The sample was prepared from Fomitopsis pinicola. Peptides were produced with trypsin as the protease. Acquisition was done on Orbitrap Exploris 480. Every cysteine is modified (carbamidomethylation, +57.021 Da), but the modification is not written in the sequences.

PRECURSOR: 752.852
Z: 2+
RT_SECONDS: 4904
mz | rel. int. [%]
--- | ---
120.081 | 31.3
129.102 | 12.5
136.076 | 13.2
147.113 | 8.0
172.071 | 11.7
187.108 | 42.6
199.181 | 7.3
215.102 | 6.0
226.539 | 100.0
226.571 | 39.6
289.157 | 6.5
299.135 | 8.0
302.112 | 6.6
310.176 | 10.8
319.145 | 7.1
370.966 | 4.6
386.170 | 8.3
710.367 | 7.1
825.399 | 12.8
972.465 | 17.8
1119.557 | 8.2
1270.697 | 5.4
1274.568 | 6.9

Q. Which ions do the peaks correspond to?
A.
* 147.113 = y(1)
* 310.176 = y(2)
* 710.367 = y(6)
* 825.399 = y(7)
* 972.465 = y(8)
* 215.102 = b(2)
* 386.170 = b(4)
* 129.102 = y(1)-H2O
* 187.108 = a(2)
* 172.071 = int NG
* 120.081 = imm(F)
* 136.076 = imm(Y)

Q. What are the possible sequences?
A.
1) DVNGFFDSEALYK (high)

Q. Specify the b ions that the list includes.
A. b2 and b4.